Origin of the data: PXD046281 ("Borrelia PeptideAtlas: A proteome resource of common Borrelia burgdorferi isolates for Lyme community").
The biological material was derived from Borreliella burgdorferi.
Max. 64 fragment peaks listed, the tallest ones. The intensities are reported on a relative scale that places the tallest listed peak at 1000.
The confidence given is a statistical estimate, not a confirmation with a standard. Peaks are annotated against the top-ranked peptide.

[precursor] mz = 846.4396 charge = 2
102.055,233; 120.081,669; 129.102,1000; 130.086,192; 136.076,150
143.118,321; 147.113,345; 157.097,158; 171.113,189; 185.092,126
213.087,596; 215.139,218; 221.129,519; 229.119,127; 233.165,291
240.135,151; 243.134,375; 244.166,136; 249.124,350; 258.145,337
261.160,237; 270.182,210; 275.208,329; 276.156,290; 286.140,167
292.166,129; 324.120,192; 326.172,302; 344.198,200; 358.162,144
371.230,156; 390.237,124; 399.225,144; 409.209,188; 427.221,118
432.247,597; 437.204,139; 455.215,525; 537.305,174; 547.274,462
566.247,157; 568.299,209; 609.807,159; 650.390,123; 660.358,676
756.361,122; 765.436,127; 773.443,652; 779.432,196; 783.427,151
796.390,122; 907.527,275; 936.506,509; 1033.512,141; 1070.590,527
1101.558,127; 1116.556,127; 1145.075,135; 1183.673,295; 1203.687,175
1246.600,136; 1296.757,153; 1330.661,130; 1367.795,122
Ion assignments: none made
Peptide: unknown
Precursor neutral mass: 1690.865 Da